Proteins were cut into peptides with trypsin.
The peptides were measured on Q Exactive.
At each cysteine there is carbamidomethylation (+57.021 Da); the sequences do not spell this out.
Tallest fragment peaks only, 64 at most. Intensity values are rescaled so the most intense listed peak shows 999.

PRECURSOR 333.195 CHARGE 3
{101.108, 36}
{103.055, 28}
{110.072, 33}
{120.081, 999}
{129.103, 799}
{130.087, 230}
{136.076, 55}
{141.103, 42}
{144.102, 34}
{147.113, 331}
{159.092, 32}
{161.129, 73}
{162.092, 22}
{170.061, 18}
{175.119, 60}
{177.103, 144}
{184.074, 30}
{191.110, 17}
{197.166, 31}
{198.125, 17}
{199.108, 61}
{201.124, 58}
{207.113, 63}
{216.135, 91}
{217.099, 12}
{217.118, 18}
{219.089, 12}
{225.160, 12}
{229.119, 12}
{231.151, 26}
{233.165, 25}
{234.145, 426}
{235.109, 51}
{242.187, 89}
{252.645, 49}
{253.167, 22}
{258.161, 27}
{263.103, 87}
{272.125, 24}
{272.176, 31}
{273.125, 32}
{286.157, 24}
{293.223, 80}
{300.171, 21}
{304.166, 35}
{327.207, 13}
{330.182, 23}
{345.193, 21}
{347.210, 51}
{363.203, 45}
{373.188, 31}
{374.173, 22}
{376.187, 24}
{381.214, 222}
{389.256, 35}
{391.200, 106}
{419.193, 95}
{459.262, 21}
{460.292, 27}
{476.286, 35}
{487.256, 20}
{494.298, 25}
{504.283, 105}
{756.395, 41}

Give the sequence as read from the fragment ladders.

The precursor, m/z 333.195 with charge state 3+, has neutral mass 996.563 Da.

y series, C-terminal end first, starting from the mass of water plus a proton (19.018):
y1 147.113: +128.095 = K
y2 234.145: +87.032 = S
y3 381.214: +147.069 = F
y4 494.298: +113.084 = L/I
y6 756.395: +262.097 = a gap (could be D + F, or M + M, in either order)
Taking the last y ion from MH+ leaves 241.18 = a gap (could be K + L/I, in either order)

The b series goes from the N-terminus, and its starting value is a proton (1.007):
b2 242.187: +241.180 = a gap (could be K + L/I, in either order)
b3 389.256: +147.069 = F
b4 504.283: +115.027 = D

What the steps support is <gap 241.180>FDLFSK; they leave the rest open. Each L may be isoleucine.

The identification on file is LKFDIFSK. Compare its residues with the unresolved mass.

241.180: LK, 241.179 by calculation
The whole peptide comes to 996.564 Da, against 996.563 measured.

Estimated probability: 99%
Labelled peaks: y1 (147.113); y2 (234.145); y3 (381.214); y3 2+ (191.110); y4 (494.298); y6 (756.395); b2 (242.187); b3 (389.256); b4 (504.283); b4 2+ (252.645); y1-H2O (129.103); y1-NH3 (130.087); y2-H2O (216.135); y2-NH3 (217.118); y3-H2O (363.203); y4-H2O (476.286); b2-NH3 (225.160); b4-NH3 (487.256); internal DI-CO (201.124); internal FS-CO (207.113); internal FS-H2O (217.099); internal DI (229.119); internal FS (235.109); internal FD (263.103); internal FDI (376.187); internal KFD (391.200); imm(K) (101.108); imm(F) (120.081)